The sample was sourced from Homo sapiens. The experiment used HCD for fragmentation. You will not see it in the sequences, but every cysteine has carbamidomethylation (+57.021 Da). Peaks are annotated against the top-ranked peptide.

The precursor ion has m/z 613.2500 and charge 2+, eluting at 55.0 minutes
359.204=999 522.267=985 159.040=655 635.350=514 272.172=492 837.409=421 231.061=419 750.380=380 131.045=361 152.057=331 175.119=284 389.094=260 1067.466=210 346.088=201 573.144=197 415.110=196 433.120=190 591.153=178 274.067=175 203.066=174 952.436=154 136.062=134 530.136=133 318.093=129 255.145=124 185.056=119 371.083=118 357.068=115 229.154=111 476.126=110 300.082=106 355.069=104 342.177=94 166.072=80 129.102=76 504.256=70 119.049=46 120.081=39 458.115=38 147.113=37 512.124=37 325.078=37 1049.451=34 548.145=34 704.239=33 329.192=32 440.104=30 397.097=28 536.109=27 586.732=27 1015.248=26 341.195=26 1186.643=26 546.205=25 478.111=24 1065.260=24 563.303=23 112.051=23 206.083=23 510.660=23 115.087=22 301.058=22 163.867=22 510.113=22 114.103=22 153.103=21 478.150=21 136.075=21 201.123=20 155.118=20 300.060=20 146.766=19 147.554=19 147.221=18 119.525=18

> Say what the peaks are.
* 175.119 = y1
* 272.172 = y2
* 359.204 = y3
* 522.267 = y4
* 635.350 = y5
* 750.380 = y6
* 837.409 = y7
* 952.436 = y8
* 1067.466 = y9
* 159.040 = b1
* 274.067 = b2
* 389.094 = b3
* 476.126 = b4
* 591.153 = b5
* 704.239 = b6
* 255.145 = y2-NH3
* 341.195 = y3-H2O
* 342.177 = y3-NH3
* 504.256 = y4-H2O
* 1049.451 = y9-H2O
* 371.083 = b3-H2O
* 458.115 = b4-H2O
* 573.144 = b5-H2O
* 131.045 = a1
* 185.056 = int(DS-H2O)
* 203.066 = int(DS)
* 231.061 = int(DD)
* 300.082 = int(DDS-H2O)
* 318.093 = int(DDS)
* 433.120 = int(DDSD)
* 136.075 = immonium Y

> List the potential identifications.
[Carbamyl]-DDDSDLYSPR, probability 99%